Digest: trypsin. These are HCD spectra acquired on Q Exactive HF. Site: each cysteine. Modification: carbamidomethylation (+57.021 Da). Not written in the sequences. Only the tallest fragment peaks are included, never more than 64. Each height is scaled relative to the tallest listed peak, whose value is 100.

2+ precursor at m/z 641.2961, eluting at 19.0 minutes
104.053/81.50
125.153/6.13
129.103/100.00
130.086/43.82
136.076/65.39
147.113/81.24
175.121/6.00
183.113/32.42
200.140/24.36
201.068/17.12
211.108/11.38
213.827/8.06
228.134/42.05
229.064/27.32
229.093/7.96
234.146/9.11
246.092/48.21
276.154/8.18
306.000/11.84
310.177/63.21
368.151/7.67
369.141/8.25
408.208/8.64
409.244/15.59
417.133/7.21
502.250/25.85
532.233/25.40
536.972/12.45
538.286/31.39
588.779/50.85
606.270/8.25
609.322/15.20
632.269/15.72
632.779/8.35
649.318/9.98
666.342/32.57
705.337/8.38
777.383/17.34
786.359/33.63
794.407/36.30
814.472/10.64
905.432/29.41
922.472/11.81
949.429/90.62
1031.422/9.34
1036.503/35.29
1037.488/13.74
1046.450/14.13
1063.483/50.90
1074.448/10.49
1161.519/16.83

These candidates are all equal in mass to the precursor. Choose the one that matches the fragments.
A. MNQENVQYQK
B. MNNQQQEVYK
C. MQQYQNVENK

MNNQQQEVYK, listed as B. In terms of matched b and y ions, the counts are 3 for A, 9 for B and 1 for C.

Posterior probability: 0.99
Matched peaks: 104.053: imm. M, 129.103: y1-H2O, 130.086: y1-NH3, 136.076: imm. Y, 147.113: y1, 229.064: b2-NH3, 229.093: int NN, 246.092: b2, 310.177: y2, 409.244: y3, 538.286: y4, 632.779: prec-NH3++, 649.318: y5-NH3, 666.342: y5, 777.383: y6-NH3, 794.407: y6, 905.432: y7-NH3, 922.472: y7, 1036.503: y8